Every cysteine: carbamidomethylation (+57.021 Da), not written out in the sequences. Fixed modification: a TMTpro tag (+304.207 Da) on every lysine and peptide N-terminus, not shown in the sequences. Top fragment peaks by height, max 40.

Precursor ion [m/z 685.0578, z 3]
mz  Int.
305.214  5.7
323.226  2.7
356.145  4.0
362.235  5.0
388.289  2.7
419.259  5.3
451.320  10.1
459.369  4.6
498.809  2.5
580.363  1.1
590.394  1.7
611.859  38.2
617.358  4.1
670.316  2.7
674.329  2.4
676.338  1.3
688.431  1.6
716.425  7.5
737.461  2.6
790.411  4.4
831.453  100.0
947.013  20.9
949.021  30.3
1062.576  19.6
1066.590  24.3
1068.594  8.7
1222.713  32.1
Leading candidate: GGPTVDPEELFRK
Confidence in the match: confident
Runners-up: none in contention
Molecular formula: C80[13C]14H151N19[15N]4O27
Mass error: +0.7 ppm
Intensity explained: 64%
Bond coverage: 7 of 12
Protein match: DnaJ homolog subfamily A member 3, mitochondrial (DNAJA3, Q96EY1)
Position in protein: 176-188
Protein's organism: Homo sapiens
Measured neutral mass: 2052.152 Da
Stretches of unproven order: P3-T4, P7-E8, E9-R12
Fragment assignments: 305.214 = intact tag; 356.145 = PEE internal; 362.235 = b1; 419.259 = b2; 451.320 = y1; 498.809 = y5++; 590.394 = y2-NH3; 611.859 = y7++; 617.358 = b4; 688.431 = a5; 716.425 = b5; 737.461 = y3-NH3; 831.453 = b6; 1222.713 = y7

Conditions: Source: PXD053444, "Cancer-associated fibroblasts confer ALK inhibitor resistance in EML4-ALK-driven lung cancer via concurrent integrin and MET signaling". This sample is of Homo sapiens origin. The sample: run type: fraction series; extract: whole proteome (no phospho-enrichment); tmt channels: vehicle (DMSO) or ALK inhibitor (AL1), monoculture or coculture with fibroblasts, 4 replicates each; fraction: 16. The peptides result from digestion with trypsin. Recorded on Q Exactive.